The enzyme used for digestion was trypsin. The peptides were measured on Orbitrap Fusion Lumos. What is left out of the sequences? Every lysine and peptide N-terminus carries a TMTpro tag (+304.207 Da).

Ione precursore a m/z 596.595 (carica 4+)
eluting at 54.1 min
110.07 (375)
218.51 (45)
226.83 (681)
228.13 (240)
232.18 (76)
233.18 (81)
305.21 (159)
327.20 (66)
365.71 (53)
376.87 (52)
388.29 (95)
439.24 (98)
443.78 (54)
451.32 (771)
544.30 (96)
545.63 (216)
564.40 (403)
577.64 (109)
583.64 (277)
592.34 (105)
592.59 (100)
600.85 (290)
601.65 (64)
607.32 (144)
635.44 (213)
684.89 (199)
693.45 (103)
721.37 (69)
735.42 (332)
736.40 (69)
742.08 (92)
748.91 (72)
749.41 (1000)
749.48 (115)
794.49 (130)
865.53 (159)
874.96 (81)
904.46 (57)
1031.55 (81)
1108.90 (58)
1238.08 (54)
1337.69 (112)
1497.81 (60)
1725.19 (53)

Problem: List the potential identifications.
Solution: EATDRPLLPAEHNALK
Estimated confidence: very high

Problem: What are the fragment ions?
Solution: 110.07 [imm. H] | 305.21 [cleaved tag] | 439.24 [b5(2+)] | 443.78 [y5(2+)] | 451.32 [y1] | 544.30 [b7(2+)] | 545.63 [b12(3+)] | 564.40 [y2] | 583.64 [b13(3+)] | 592.34 [y8(2+)] | 600.85 [b8(2+)] | 607.32 [b14(3+)] | 635.44 [y3] | 684.89 [b10(2+)] | 721.37 [b4] | 749.41 [b11(2+)] | 749.48 [y4] | 874.96 [b13(2+)] | 1497.81 [b11]

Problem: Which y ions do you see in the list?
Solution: y1, y2, y3, y4, y5 and y8.

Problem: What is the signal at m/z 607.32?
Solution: m/z 607.32 is labelled b14(3+), which refers to the first 14 residues (EATDRPLLPAEHNA), charge 3+.

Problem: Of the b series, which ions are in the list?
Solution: b4, b5, b7, b8, b10, b11, b12, b13 and b14.